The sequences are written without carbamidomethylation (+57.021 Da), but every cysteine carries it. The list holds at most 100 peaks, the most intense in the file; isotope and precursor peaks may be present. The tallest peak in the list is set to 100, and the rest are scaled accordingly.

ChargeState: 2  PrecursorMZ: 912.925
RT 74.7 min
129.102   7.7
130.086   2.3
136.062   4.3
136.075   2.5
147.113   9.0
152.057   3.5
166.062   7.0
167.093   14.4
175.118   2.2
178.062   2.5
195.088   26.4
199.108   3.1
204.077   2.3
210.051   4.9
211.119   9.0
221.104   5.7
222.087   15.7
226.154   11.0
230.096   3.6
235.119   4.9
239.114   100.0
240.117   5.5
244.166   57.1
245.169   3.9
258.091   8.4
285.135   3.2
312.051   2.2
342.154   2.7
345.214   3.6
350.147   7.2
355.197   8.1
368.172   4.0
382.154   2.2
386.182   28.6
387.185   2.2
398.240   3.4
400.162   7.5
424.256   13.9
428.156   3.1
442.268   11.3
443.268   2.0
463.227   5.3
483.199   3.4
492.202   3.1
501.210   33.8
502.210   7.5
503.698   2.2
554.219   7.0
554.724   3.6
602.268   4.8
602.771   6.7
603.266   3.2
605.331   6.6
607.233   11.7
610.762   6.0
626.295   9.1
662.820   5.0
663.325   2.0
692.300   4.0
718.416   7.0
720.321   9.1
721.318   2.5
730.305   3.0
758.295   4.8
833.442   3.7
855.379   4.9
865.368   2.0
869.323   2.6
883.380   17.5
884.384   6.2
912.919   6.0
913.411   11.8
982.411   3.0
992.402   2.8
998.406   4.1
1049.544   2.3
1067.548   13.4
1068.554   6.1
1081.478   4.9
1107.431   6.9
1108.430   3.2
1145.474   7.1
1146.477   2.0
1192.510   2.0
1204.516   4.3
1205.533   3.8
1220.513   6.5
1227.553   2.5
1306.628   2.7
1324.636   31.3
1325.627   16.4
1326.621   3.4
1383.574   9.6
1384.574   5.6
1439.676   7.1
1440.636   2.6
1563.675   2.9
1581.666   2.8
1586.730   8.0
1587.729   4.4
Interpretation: THFDPCPHDLYPTPK
Certainty: high, 99%
PTMs: only the fixed ones; Formula: C83H117N21O24S; Taxon: Caenorhabditis elegans; Stretches of unproven order: T1-H2, P5-C6, P7-H8
Peaks accounted for:
- 147.113: y1 +K
- 244.166: y2 +P
- 345.214: y3 +T
- 442.268: y4 +P
- 605.331: y5 +Y
- 718.416: y6 +L
- 833.442: y7 +D
- 1067.548: y9 +PH
- 1324.636: y11 +PC
- 662.820: y11 2+
- 1439.676: y12 +D
- 1586.730: y13 +F
- 239.114: b2 +TH
- 386.182: b3 +F
- 501.210: b4 +D
- 758.295: b6 +PC
- 992.402: b8 +PH
- 1107.431: b9 +D
- 554.219: b9 2+
- 1220.513: b10 +L
- 610.762: b10 2+
- 1383.574: b11 +Y
- 692.300: b11 2+
- 1581.666: b13 +PT
- 129.102: y1-H2O
- 130.086: y1-NH3
- 226.154: y2-H2O
- 424.256: y4-H2O
- 1049.544: y9-H2O
- 1306.628: y11-H2O
- 221.104: b2-H2O
- 368.172: b3-H2O
- 483.199: b4-H2O
- 1563.675: b13-H2O
- 211.119: a2
- 912.919: p 2+
- 199.108: internal PT
- 230.096: internal PC-CO
- 235.119: internal PH
- 258.091: internal PC
- 285.135: internal HF
- 350.147: internal PHD
- 400.162: internal HFD
- 463.227: internal PHDL
- 492.202: internal PCPH
- 607.233: internal PCPHD
- 626.295: internal PHDLY
- 136.075: imm Y
- 240.117: b2 M+1
- 245.169: y2 M+1
- 387.185: b3 M+1
- 443.268: y4 M+1
- 502.210: b4 M+1
- 554.724: b9 2+ M+1
- 663.325: y11 2+ M+1
- 1068.554: y9 M+1
- 1108.430: b9 M+1
- 1384.574: b11 M+1
- 1587.729: y13 M+1

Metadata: Species listed for the study: Caenorhabditis elegans and Homo sapiens. Protease used: trypsin. The instrument in this experiment was Q Exactive HF; ions were fragmented by HCD.